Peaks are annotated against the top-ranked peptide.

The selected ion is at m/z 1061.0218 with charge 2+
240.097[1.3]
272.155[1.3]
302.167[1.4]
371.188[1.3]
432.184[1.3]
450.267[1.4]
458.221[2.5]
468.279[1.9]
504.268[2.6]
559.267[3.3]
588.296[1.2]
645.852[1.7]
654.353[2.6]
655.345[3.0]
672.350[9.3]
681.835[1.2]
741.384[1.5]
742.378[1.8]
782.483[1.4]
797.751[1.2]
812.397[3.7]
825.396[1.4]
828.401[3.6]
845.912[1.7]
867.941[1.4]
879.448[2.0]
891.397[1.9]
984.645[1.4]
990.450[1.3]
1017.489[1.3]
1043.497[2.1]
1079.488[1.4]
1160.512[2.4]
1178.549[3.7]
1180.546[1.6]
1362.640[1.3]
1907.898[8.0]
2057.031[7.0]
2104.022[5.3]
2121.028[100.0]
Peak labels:
2121.028,prec
672.350,b6
1178.549,y10
812.397,b8-18
559.267,b5
504.268,y4
654.353,b6-18
1160.512,y10-18
845.912,y15^2+
741.384,b7-18
302.167,b3
1362.640,y12
990.450,y8
681.835,y12^2+
Candidates, best first: {"TLSEQLSAITSTHTM[Oxidation]EVEK": "90%"}
Mods: oxidation on M15
Intensity explained: 69%
Backbone bonds with an ion: 8 of 18
Source protein: Unconventional myosin-Vb (MYO5B, A0A3Q1MKF2)
Residues: 939-957
Taxon: Bos taurus
Order not shown by the fragments: T1-S3, A8-I9, T10-S11, T12-M15, E16-K19

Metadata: The sample derives from Bos taurus. Sample conditions: material: pool of 4 embryos; time: 4-6 cell stage. enzyme=trypsin. Mass spectrometer: timsTOF.